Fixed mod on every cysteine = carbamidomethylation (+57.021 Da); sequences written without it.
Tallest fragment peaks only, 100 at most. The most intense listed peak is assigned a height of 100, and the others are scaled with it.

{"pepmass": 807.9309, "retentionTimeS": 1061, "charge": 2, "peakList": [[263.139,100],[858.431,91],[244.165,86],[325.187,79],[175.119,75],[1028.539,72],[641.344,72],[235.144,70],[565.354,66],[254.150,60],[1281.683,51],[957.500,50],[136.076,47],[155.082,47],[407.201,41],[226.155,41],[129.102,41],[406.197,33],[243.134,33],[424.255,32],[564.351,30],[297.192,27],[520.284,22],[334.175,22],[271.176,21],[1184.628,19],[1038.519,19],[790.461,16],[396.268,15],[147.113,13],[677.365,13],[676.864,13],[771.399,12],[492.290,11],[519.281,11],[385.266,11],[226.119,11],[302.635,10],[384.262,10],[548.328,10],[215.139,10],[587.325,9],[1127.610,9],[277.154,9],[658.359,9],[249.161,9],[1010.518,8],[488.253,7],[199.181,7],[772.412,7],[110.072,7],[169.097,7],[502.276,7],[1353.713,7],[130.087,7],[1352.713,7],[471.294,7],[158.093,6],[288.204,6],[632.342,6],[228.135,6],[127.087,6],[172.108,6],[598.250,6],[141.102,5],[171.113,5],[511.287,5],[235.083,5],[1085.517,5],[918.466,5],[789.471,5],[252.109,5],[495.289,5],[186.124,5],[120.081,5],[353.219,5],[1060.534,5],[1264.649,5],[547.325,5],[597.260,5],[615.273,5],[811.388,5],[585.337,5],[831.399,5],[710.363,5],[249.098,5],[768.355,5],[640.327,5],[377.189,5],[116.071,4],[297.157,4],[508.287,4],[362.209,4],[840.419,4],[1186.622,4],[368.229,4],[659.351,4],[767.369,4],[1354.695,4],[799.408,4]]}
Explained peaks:
* 147.113 = y1 +K
* 244.165 = y2 +P
* 471.294 = y5 +GGL
* 585.337 = y6 +N
* 771.399 = y8 +EG
* 858.431 = y9 +S
* 957.500 = y10 +V
* 1028.539 = y11 +A
* 1127.610 = y12 +V
* 1184.628 = y13 +G
* 1281.683 = y14 +P
* 641.344 = y14^2+
* 1352.713 = y15 +A
* 676.864 = y15^2+
* 263.139 = b2 +VY
* 334.175 = b3 +A
* 488.253 = b5 +PG
* 587.325 = b6 +V
* 658.359 = b7 +A
* 129.102 = y1-H2O
* 130.087 = y1-NH3
* 226.155 = y2-H2O
* 840.419 = y9-H2O
* 1010.518 = y11-H2O
* 1264.649 = y14-NH3
* 632.342 = y14-H2O^2+
* 235.144 = a2
* 799.408 = precursor-NH3^2+
* 127.087 = int. PG-CO
* 141.102 = int. AP-CO
* 155.082 = int. PG
* 169.097 = int. AP
* 171.113 = int. VA
* 226.119 = int. APG
* 228.135 = int. GVA
* 254.150 = int. PGV
* 325.187 = int. APGV
* 424.255 = int. PGVAV
* 511.287 = int. PGVAVS
* 136.076 = Y immonium
* 677.365 = y15^2+ 13C
* 1353.713 = y15 13C
Best candidate: VYAPGVAVSEGNGGLPK 99%
Mods: none
Calculated mass: 1613.8413 Da
Explained intensity: 63%
Bonds covered: 12 of 16
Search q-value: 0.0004
Source protein: glucose-6-phosphate 1-epimerase (BRADI_4g28160v3, A0A2K2CQY1)
Protein positions: 90-106
Organism: Brachypodium distachyon
Order not shown by the fragments: V1-Y2, E10-G11, G13-L15

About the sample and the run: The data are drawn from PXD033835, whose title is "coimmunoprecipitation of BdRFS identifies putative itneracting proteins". Sampled organism(s): Brachypodium distachyon. Sample details: material: leaf; health: healthy; extract: co-immunoprecipitation eluate, in-gel trypsin digest. Enzyme used for proteolysis: trypsin. The peptide ions were fragmented by HCD; the mass spectrometer was Q Exactive HF.